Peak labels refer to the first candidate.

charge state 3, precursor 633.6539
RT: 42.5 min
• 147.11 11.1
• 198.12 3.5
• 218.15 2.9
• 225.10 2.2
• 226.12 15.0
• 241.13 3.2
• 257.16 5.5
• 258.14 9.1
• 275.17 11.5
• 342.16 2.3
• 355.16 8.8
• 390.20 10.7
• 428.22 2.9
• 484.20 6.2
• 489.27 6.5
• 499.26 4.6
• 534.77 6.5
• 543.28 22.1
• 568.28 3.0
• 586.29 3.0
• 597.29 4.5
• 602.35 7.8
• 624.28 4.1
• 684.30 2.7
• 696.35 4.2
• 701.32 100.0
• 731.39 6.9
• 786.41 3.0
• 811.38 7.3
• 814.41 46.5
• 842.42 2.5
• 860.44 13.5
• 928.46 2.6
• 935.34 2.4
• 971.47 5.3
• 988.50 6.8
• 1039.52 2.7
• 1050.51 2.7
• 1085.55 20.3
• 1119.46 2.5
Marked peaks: 701.32 b(7); 814.41 b(8); 543.28 y(9) 2+; 1085.55 y(9); 226.12 int PQ; 860.44 y(7); 275.17 y(2); 147.11 y(1); 390.20 y(3); 258.14 y(2)-NH3; 355.16 int PQE; 602.35 y(5); 731.39 y(6); 988.50 y(8); 489.27 y(4); 534.77 y(9)-NH3 2+; 484.20 int PQEE; 257.16 y(2)-H2O; 971.47 y(8)-NH3; 499.26 b(5); 597.29 int PQEEL; 696.35 int PQEELV; 198.12 int PQ-CO; 241.13 b(5)-H2O 2+; 568.28 b(6)-H2O; 786.41 a(8); 586.29 b(6); 428.22 b(4); 1039.52 b(10); 684.30 b(7)-NH3; 842.42 y(7)-H2O; 342.16 b(7)-H2O 2+
Match: RSPSASDLPQEELVDQK
Match confidence: 99%
Mods: none
Theoretical neutral mass: 1897.9381 Da
Backbone bonds with an ion: 13 of 16
Peptide ends: one end was not made by the enzyme
Order not fixed by the main ion series: R1-S4

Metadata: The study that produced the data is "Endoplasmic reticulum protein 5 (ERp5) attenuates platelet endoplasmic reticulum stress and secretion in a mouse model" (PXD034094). Organism(s): Mus musculus. Sample details: genotype: wild type; material: platelet releasate; treatment: thrombin 0.5 U/ml; time: 5 min; sex: male. Enzyme used for proteolysis: trypsin. The instrument was Q Exactive HF, and the fragmentation method was HCD.